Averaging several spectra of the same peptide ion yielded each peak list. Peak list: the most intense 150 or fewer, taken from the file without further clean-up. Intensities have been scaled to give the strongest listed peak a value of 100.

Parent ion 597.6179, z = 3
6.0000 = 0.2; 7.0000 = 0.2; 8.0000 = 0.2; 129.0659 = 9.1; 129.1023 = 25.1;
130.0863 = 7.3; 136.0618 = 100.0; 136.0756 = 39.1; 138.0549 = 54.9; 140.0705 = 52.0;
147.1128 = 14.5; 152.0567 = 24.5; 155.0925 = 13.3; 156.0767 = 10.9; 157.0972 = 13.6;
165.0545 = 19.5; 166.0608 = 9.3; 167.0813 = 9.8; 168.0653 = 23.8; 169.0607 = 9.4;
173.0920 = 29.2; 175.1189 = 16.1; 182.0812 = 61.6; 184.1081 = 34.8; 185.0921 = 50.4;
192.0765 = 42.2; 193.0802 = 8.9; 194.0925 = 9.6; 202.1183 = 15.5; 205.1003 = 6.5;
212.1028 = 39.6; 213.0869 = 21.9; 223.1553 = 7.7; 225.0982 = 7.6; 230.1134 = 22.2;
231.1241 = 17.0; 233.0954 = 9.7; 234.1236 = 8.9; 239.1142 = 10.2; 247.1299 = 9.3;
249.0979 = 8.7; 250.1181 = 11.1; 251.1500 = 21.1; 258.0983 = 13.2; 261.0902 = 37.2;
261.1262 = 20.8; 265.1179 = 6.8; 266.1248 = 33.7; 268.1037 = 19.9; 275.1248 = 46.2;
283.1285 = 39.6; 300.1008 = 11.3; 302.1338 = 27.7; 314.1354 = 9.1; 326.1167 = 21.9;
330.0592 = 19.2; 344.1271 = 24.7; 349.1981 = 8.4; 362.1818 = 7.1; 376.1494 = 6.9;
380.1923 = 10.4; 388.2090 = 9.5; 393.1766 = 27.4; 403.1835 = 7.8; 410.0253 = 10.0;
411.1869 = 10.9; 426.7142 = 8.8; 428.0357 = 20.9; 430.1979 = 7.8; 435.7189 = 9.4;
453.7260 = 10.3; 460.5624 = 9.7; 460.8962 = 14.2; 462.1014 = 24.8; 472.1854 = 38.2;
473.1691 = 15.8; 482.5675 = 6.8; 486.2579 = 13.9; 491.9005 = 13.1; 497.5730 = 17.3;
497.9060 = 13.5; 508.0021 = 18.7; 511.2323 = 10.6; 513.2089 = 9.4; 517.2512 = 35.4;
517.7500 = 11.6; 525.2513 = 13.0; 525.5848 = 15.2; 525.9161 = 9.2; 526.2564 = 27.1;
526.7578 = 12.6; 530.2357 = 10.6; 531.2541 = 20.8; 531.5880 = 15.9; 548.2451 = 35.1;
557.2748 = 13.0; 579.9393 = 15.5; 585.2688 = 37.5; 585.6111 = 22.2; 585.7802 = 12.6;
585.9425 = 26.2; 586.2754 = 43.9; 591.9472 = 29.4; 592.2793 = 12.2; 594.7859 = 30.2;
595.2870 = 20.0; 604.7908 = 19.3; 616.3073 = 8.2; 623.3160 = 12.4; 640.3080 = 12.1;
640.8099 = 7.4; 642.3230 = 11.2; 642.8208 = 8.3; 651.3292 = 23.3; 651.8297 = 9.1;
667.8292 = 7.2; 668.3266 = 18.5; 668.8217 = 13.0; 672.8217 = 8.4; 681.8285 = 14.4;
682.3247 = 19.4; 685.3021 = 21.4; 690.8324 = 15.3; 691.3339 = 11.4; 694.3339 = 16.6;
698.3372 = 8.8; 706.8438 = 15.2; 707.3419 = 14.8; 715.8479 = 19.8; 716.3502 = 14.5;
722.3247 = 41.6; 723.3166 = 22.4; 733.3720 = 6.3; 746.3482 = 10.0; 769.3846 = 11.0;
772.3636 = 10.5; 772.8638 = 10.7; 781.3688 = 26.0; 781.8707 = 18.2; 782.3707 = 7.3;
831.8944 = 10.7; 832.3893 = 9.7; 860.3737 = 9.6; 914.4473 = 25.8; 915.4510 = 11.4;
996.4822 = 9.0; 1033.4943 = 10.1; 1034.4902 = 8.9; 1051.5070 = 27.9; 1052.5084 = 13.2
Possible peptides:
- QTMEIHHTKHHQTY [firm]
Modifications: none
Formula: C77H115N25O23S
Calculated monoisotopic mass: 1789.8318 Da
Taxon: Escherichia coli
Identified fragments:
imm. Y 136.0756
y1 182.0812
a2 202.1183
internal TM-CO 205.1003
b2-H2O 212.1028
b2-NH3 213.0869
internal IH-CO 223.1553
b2 230.1134
internal TM 233.0954
internal HT 239.1142
internal HH-CO 247.1299
internal IH 251.1500
internal ME 261.0902
y2-H2O 265.1179
internal HQ 266.1248
internal HH 275.1248
y2 283.1285
b3-NH3 344.1271
internal EIH-H2O 362.1818
internal EIH 380.1923
internal IHH 388.2090
y3-H2O 393.1766
internal HHQ 403.1835
y3 411.1869
b7-H2O^2 430.1979
b4-H2O 472.1854
b4-NH3 473.1691
internal MEIH 511.2323
y8-H2O^2 517.2512
y8-H2O^2 13C 517.7500
y8^2 526.2564
y8^2 13C 526.7578
y4-H2O 530.2357
y4 548.2451
b5-H2O 585.2688
y9-H2O^2 585.7802
precursor-NH3^3 591.9472
precursor-NH3^3 13C 592.2793
y9^2 594.7859
y9^2 13C 595.2870
y10-H2O^2 642.3230
y10-H2O^2 13C 642.8208
y10^2 651.3292
y10^2 13C 651.8297
b11-H2O^2 681.8285
b11-NH3^2 682.3247
y5 685.3021
b11^2 690.8324
b11^2 13C 691.3339
y11-H2O^2 706.8438
y11-H2O^2 13C 707.3419
y11^2 715.8479
y11^2 13C 716.3502
b6-H2O 722.3247
b6-NH3 723.3166
b12-NH3^2 746.3482
y12-H2O^2 772.3636
y12-H2O^2 13C 772.8638
y12^2 781.3688
y12^2 13C 781.8707
y12^2 13C2 782.3707
y13^2 831.8944
y13^2 13C 832.3893
b7-NH3 860.3737
y7 914.4473
y7 13C 915.4510
y8-H2O 1033.4943
y8-H2O 13C 1034.4902
y8 1051.5070
y8 13C 1052.5084

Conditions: Taxonomy: Escherichia coli. Peptide fragmentation: HCD.